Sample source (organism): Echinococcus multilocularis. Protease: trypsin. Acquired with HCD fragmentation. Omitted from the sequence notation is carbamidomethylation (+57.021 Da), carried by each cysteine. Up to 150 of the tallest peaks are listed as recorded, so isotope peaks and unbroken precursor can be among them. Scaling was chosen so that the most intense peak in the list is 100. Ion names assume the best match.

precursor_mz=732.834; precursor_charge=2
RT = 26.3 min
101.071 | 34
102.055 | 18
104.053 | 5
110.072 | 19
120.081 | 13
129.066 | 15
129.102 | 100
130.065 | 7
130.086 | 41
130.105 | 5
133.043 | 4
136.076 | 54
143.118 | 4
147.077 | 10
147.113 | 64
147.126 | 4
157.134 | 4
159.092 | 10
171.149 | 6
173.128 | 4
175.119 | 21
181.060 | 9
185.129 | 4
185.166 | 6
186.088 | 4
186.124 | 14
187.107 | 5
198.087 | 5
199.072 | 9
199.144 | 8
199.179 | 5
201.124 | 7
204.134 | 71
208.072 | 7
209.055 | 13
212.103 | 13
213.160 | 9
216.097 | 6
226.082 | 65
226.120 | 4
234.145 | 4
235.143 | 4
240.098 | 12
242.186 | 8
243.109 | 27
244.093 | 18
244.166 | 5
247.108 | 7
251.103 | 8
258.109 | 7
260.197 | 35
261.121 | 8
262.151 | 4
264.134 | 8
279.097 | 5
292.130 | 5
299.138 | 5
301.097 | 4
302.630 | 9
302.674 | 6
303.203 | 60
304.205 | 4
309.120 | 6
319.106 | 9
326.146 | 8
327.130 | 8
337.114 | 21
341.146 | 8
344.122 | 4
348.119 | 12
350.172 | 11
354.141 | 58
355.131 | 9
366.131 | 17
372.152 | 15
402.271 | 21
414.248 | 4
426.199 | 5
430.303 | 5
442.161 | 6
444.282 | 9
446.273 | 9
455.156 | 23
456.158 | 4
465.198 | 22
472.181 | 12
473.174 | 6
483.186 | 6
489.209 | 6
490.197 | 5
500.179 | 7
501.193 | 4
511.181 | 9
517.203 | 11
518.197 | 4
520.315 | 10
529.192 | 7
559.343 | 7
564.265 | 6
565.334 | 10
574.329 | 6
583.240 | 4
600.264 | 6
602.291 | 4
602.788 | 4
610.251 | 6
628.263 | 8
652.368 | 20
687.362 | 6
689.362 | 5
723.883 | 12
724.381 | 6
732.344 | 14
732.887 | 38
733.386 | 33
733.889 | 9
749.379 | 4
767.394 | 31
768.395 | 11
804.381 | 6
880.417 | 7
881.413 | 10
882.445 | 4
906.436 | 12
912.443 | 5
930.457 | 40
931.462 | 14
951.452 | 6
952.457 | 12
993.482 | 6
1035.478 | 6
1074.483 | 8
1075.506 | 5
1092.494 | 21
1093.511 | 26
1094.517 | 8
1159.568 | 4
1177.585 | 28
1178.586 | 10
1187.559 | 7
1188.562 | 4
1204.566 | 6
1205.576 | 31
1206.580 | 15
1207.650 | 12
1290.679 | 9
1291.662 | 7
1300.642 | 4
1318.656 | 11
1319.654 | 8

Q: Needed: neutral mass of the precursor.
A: 1463.653 Da [(m/z − 1.00728) × 2].

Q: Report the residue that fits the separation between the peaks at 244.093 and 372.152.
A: That is a gap of 128.059, so it matches glutamine (Q) (residue mass 128.059).

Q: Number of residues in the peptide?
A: The peptide has 12 residues.

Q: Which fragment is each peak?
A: 147.113 (y1), 204.134 (y2), 303.203 (y3), 402.271 (y4), 565.334 (y5), 652.368 (y6), 767.394 (y7), 930.457 (y8), 1093.511 (y9), 244.093 (b2), 372.152 (b3), 129.102 (y1-H2O), 130.086 (y1-NH3), 186.124 (y2-H2O), 187.107 (y2-NH3), 749.379 (y7-H2O), 912.443 (y8-H2O), 1075.506 (y9-H2O), 602.291 (y10-H2O^2), 226.082 (b2-H2O), 354.141 (b3-H2O), 517.203 (b4-H2O), 102.055 (a1), 216.097 (a2), 171.149 (int. VV-CO), 199.144 (int. VV), 243.109 (int. NQ), 251.103 (int. SY), 264.134 (int. QY-CO), 279.097 (int. YD), 292.130 (int. QY), 348.119 (int. YDS-H2O), 350.172 (int. SYV), 366.131 (int. YDS), 442.161 (int. YYD), 465.198 (int. DSYV), 529.192 (int. YYDS), 101.071 (immonium Q), 136.076 (immonium Y), 130.105 (y1-H2O iso1), 304.205 (y3 iso1), 602.788 (y10-H2O^2 iso1), 768.395 (y7 iso1), 931.462 (y8 iso1), 1094.517 (y9 iso1)

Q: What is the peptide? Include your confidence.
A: ENQYYDSYVVGK, 0.99